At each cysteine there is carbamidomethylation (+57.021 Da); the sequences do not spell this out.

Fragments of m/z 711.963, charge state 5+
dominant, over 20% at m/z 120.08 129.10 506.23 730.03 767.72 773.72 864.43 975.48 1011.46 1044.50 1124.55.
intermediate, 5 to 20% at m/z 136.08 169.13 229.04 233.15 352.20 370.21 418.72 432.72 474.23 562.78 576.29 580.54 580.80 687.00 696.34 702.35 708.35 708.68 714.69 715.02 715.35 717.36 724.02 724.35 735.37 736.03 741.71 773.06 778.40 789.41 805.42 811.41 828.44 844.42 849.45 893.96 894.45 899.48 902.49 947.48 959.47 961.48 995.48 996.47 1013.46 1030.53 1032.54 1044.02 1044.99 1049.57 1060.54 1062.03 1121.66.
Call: KLAM[+15.9949]QEFM[+15.9949]ILPVGAESFRDAMRLGAEVYHTL (fairly confident, 90%)
Elemental formula: C158H251N41O46S3
Calculated monoisotopic mass: 3554.7724 Da
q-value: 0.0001
Source protein: Gamma-enolase (ENO2, P09104)
Protein positions: 162-192
Protein's organism: Homo sapiens
Annotation: 233.15 -> y2; 370.21 -> y3; 1062.03 -> y19^2+; 708.35 -> y19^3+; 773.72 -> y21^3+; 811.41 -> y22^3+; 717.36 -> b6; 864.43 -> b7; 432.72 -> b7^2+; 1011.46 -> b8; 506.23 -> b8^2+; 1124.55 -> b9; 562.78 -> b9^2+; 975.48 -> b26^3+; 352.20 -> y3-H2O; 1060.54 -> b9-CH4SO; 120.08 -> F immonium; 136.08 -> Y immonium

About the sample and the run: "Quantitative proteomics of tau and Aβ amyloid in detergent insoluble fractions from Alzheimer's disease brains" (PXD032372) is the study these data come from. Material from Homo sapiens was analysed. 1% sarkosyl extraction of frontal cortex, 100,000g pellet, trypsin or Lys-N digestion, stable isotope labelled standards, label-free LC-MS/MS on Orbitrap. Conditions of this sample: material: frontal cortex; clinical group: Alzheimer's disease. The protease here was Lys-N. Instrument used: Orbitrap Eclipse. Fragmentation used: HCD.